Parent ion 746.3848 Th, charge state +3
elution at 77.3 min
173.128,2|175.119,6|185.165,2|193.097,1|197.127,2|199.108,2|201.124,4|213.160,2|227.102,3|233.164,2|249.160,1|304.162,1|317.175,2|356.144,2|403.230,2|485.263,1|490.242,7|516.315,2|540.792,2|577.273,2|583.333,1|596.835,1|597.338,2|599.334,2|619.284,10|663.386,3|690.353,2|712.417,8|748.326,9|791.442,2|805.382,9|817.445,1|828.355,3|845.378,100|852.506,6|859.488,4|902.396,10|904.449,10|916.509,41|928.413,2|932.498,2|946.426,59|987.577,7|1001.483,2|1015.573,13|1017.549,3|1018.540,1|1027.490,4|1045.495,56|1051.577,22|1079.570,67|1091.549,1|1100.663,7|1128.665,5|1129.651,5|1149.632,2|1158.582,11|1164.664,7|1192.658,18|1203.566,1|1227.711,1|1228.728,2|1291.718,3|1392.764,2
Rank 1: VM(+15.99)RPVLFGYIVTPEEWER
ID confidence: near certain, 99%
Mods: oxidation on M2; Theoretical neutral mass: 2236.1351 Da; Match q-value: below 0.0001; Protein match: Probable quinone oxidoreductase (SMACR_01165, A0A8S8ZBI7); Location: 273-290; Precursor neutral mass: 2236.133 Da; Residues whose order the peaks leave open: V1-V5
Assigned peaks: 175.119 (y1), 304.162 (y2), 490.242 (y3), 619.284 (y4), 748.326 (y5), 845.378 (y6), 946.426 (y7), 1045.495 (y8), 1158.582 (y9), 599.334 (b5), 712.417 (b6), 859.488 (b7), 916.509 (b8), 1079.570 (b9), 1192.658 (b10), 596.835 (b10(2+)), 1291.718 (b11), 1392.764 (b12), 828.355 (y6-NH3), 928.413 (y7-H2O), 1027.490 (y8-H2O), 852.506 (b8-CH4SO), 1015.573 (b9-CH4SO), 1051.577 (a9), 1164.664 (a10), 173.128 (internal-VT-CO), 185.165 (internal-VL-CO), 197.127 (internal-PV), 199.108 (internal-TP), 201.124 (internal-VT), 213.160 (internal-VL), 227.102 (internal-PE), 356.144 (internal-PEE)

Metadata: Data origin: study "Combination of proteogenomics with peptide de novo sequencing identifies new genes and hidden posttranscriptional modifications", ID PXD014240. Source species: Sordaria macrospora. Sample details: strain: R19027 (wild type); genotype: wild type; genome: PRJNA391581; material: mycelium; time: 7 days; medium: BMM liquid medium; method: trypsin digestion, pH 8. Enzyme used for proteolysis: trypsin.